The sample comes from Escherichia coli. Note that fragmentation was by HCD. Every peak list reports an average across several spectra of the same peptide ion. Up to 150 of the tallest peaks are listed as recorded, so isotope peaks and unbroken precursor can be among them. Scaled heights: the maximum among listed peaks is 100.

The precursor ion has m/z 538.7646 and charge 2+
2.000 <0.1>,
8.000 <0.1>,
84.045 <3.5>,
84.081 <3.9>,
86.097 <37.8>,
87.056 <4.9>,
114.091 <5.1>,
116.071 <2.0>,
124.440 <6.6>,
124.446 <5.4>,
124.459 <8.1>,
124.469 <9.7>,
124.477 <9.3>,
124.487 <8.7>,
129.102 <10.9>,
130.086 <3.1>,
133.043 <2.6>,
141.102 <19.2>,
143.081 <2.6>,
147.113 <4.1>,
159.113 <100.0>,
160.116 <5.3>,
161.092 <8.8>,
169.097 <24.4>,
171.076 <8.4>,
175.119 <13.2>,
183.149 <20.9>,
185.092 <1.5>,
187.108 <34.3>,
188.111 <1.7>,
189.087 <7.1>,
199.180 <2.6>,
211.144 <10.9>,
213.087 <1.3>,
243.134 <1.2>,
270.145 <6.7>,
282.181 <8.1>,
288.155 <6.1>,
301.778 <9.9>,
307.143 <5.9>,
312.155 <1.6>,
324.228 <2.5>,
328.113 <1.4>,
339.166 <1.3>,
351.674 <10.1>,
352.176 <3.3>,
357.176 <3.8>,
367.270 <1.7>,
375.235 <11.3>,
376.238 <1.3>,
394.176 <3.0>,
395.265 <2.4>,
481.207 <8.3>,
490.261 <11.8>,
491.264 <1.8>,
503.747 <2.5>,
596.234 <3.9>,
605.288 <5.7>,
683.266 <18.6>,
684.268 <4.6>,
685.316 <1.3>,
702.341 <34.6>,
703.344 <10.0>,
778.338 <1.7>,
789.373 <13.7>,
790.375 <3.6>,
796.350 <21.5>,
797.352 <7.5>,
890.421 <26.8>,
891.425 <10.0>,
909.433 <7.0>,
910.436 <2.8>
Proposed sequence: SVTSPDDSLR (near certain)
Modified residues: none | Elemental formula: C43H73N13O19 | Theoretical neutral mass: 1075.5146 Da | Explained intensity: 61% | Source protein: Modulator of FtsH protease HflK (hflK, P0ABC7) | Protein positions: 176-185 | Organism: Escherichia coli
Labelled peaks: [(175.119, "y1"), (375.235, "y3"), (490.261, "y4"), (605.288, "y5"), (702.341, "y6"), (351.674, "y6^2"), (789.373, "y7"), (890.421, "y8"), (187.108, "b2"), (288.155, "b3"), (685.316, "y6-17"), (169.097, "b2-18"), (270.145, "b3-18"), (357.176, "b4-18"), (159.113, "a2"), (161.092, "int. TS-28"), (171.076, "int. TS-18"), (185.092, "int. SP"), (189.087, "int. TS"), (213.087, "int. PD"), (328.113, "int. PDD"), (86.097, "imm L/I"), (160.116, "a2+i"), (188.111, "b2+i"), (352.176, "y6^2+i"), (376.238, "y3+i"), (491.264, "y4+i"), (703.344, "y6+i"), (790.375, "y7+i"), (891.425, "y8+i")]